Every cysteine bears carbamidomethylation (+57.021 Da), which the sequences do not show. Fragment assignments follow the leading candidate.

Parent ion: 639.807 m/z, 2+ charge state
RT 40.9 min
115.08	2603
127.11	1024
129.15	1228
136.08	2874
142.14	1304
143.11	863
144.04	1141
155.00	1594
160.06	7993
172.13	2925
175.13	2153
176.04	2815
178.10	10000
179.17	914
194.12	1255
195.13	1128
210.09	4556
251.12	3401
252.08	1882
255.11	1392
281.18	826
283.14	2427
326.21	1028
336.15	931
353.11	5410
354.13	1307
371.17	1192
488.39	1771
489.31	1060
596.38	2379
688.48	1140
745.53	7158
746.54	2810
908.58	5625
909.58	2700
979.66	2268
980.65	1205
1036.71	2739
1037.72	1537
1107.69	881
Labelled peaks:
y1+ 175.13
y4+ 488.39
y6+ 688.48
y7+ 745.53
y8+ 908.58
y9+ 979.66
y10+ 1036.71
y11+ 1107.69
b2+ 172.13
b5+ 371.17
b2-NH3+ 155.00
b4-NH3+ 283.14
b5-H2O+ 353.11
a2+ 144.04
Y immonium 136.08
y7+ isotope 746.54
y8+ isotope 909.58
y9+ isotope 980.65
y10+ isotope 1037.72
ID: GNAGAYGAEALER
Confidence: 0.99
Elemental formula: C53H83N17O20
Intensity explained: 50%
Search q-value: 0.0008

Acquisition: Protease used: trypsin. The fragments were produced by HCD. Fragment m/z values are accurate only to about 0.5.